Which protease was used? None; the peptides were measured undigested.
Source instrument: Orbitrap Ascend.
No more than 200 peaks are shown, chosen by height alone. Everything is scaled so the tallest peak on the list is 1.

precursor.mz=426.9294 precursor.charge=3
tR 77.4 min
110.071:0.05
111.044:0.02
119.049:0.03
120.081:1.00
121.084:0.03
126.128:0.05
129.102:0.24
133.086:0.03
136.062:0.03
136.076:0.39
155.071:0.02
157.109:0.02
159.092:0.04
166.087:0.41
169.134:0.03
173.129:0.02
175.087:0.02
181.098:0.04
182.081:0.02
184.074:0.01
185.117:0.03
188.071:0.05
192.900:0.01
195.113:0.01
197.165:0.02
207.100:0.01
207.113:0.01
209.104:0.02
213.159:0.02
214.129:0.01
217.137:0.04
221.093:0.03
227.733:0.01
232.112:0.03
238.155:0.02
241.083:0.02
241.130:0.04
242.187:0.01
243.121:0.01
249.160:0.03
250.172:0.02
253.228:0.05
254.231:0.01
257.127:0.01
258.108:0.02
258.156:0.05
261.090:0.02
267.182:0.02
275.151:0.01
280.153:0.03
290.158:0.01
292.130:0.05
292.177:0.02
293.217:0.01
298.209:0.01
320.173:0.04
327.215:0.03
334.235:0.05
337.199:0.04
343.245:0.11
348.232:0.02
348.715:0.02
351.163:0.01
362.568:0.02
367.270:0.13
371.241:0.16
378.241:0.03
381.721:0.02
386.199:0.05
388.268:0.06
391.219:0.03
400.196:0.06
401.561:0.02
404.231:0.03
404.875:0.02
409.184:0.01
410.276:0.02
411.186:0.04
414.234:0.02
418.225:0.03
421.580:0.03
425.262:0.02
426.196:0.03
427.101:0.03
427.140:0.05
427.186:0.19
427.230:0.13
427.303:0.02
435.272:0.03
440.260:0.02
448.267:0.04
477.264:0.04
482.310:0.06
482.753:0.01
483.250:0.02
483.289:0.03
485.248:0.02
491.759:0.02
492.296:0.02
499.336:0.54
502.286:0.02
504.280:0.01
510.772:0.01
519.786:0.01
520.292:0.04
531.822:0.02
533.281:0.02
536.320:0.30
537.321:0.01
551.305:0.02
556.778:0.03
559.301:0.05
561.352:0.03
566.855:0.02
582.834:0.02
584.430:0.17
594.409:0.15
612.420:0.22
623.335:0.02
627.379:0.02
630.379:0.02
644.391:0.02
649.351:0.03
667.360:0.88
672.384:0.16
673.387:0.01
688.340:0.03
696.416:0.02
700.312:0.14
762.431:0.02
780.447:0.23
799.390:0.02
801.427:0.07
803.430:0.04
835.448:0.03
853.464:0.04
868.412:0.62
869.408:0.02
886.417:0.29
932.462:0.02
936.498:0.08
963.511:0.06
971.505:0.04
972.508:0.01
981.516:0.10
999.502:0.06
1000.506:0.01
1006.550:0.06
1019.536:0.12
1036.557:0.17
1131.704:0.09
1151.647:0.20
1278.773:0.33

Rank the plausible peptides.
RTLKIMTRLF
Probability correct: 0.99
Also possible: n/a

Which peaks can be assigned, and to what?
120.081 imm F, 121.084 imm F M+1, 166.087 y(1), 241.130 b(2)-NH3, 242.187 int LK, 250.172 b(4)++, 258.156 b(2), 343.245 a(3), 371.241 b(3), 381.721 y(6)-H2O++, 435.272 y(3), 482.310 b(4)-NH3, 492.296 b(8)-NH3++, 499.336 b(4), 536.320 y(4), 537.321 y(4) M+1, 594.409 b(5)-H2O, 612.420 b(5), 649.351 y(5)-H2O, 667.360 y(5), 762.431 y(6)-H2O, 780.447 y(6), 1278.773 parent

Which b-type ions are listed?
b2, b3, b4 and b5.